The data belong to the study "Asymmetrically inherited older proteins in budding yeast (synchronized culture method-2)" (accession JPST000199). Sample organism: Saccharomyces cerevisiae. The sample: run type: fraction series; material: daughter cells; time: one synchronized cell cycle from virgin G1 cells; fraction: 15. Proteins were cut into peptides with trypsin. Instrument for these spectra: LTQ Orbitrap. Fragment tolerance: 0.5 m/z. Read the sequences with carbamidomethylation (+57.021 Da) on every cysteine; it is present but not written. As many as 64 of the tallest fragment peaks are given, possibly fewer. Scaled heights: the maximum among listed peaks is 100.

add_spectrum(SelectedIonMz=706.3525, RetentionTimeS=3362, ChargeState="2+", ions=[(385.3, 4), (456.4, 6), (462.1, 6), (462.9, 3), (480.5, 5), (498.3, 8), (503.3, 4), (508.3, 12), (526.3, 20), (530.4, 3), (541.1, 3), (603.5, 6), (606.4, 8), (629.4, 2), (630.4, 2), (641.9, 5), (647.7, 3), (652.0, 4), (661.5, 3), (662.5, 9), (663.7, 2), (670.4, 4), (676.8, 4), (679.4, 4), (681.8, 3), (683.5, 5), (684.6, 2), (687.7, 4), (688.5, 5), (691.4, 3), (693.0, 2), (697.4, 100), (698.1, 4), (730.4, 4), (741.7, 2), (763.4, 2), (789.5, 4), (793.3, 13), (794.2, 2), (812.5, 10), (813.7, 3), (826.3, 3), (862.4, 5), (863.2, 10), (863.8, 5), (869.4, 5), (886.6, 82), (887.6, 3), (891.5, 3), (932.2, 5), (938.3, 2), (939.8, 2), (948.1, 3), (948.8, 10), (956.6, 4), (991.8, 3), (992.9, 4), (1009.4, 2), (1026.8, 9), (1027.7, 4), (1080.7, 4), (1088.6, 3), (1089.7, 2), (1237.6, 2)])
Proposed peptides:
* EAMGHPWFAPIR, probability 99%
Molecular formula: C66H94N18O15S
Mass error: +2.7 ppm
Intensity explained: 57%
Backbone bonds with an ion: 9 of 11
Species: Saccharomyces cerevisiae
Measured neutral mass: 1410.690 Da
Peak annotations: 385.3 -> y3 | 456.4 -> y4 | 498.3 -> a5 | 508.3 -> b5-H2O | 526.3 -> b5 | 603.5 -> y5 | 606.4 -> y10^2 | 641.9 -> y11^2 | 697.4 -> p-H2O^2 | 789.5 -> y6 | 886.6 -> y7 | 887.6 -> y7 M+1 | 956.6 -> b8 | 1080.7 -> y9 | 1237.6 -> b11